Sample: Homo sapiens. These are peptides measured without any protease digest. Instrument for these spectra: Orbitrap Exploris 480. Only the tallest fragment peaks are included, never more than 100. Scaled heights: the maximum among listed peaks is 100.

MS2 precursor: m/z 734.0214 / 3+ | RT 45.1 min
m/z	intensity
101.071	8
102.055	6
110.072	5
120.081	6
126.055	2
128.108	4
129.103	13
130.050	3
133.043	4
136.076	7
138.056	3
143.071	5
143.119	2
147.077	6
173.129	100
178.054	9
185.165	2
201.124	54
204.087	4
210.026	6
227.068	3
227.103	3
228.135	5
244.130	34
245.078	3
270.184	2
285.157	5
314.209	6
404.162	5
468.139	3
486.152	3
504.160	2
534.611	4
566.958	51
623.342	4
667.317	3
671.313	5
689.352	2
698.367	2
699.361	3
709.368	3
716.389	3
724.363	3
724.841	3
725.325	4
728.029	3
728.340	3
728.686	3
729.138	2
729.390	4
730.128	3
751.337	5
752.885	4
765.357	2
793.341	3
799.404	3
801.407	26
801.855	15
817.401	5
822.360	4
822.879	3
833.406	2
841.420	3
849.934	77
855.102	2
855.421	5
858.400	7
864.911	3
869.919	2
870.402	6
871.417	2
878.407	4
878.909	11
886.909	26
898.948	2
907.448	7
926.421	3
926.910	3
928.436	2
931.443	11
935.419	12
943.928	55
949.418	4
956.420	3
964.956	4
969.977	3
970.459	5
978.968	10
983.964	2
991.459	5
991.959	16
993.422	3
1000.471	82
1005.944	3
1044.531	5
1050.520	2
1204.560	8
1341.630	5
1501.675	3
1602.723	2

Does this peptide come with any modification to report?
Yes, it carries carbamidomethylation on C8, carbamidomethylation on C10 and carbamidomethylation on C17.

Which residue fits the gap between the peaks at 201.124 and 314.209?
The separation is 113.085, consistent with leucine or isoleucine (L/I) at residue mass 113.084.

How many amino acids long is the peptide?
A total of 19 residues.

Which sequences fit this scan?
  TVINGITC(cam)HC(cam)INGRLSC(cam)PQ | 0.99

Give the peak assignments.
147.077 = y1 | 244.130 = y2 | 404.162 = y3 | 817.401 = y7 | 931.443 = y8 | 1044.531 = y9 | 1204.560 = y10 | 1341.630 = y11 | 671.313 = y11++ | 801.855 = y13++ | 858.400 = y14++ | 886.909 = y15++ | 943.928 = y16++ | 1000.471 = y17++ | 667.317 = y17+++ | 201.124 = b2 | 314.209 = b3 | 898.948 = b16++ | 978.968 = b17++ | 130.050 = y1-NH3 | 227.103 = y2-NH3 | 793.341 = y13-NH3++ | 935.419 = y16-NH3++ | 991.459 = y17-H2O++ | 991.959 = y17-NH3++ | 841.420 = b8-H2O | 970.459 = b17-NH3++ | 173.129 = a2 | 728.340 = precursor-NH3+++ | 228.135 = internal-IN | 285.157 = internal-ING | 101.071 = Imm-Q | 110.072 = Imm-H | 133.043 = Imm-C(cam)